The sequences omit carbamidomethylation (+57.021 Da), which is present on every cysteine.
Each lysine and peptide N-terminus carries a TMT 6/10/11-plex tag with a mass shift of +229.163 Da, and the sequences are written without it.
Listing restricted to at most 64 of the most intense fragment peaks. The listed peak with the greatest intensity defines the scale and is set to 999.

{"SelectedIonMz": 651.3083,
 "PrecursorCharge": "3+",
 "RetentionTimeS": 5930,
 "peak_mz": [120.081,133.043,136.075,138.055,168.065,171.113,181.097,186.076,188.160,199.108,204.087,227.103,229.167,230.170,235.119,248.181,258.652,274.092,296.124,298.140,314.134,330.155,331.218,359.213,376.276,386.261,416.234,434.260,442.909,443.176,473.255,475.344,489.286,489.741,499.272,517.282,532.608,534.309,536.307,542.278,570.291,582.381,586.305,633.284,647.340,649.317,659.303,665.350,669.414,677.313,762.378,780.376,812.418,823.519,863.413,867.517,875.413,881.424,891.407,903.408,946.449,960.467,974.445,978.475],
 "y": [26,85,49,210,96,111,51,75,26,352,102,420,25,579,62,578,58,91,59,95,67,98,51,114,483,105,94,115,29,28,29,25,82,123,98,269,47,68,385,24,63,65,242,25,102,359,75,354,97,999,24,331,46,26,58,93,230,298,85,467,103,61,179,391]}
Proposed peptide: EGTCPEAPTDECK
Assignment confidence: very strong, 99%
Chemical formula: C74[13C]8H132N18[15N]2O30S2; Error: -1.9 ppm; Share of listed intensity explained: 74%; Bonds covered: 11 of 12; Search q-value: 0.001; Protein match: Serotransferrin (TF, P02787); Position in protein: 347-359; Measured neutral mass: 1950.903 Da
Fragment assignments: 133.043: Imm-C(cam) | 171.113: int PT-CO | 181.097: int PT-H2O | 199.108: int PT | 227.103: int PE | 230.170: tag ion | 296.124: int PTD-H2O | 298.140: int PEA | 314.134: int PTD | 331.218: a1 | 359.213: b1 | 376.276: y1 | 416.234: b2 | 443.176: int PTDE | 489.286: a3 | 489.741: y6 2+ | 499.272: b3-H2O | 517.282: b3 | 536.307: y2 | 647.340: y3-H2O | 649.317: a4 | 659.303: b4-H2O | 665.350: y3 | 677.313: b4 | 780.376: y4 | 863.413: y5-H2O | 875.413: a6 | 881.424: y5 | 903.408: b6 | 946.449: a7 | 960.467: y6-H2O | 974.445: b7 | 978.475: y6

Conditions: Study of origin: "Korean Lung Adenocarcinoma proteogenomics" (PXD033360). Taxonomy: Homo sapiens. The sample: material: lung tissue; clinical group: never-smoker lung adenocarcinoma without EGFR or ALK alteration; extract: tryptic peptides, high-pH reversed-phase fraction, global proteome; fraction: 1. Enzyme used for proteolysis: trypsin. Spectra from Q Exactive, fragmentation method HCD.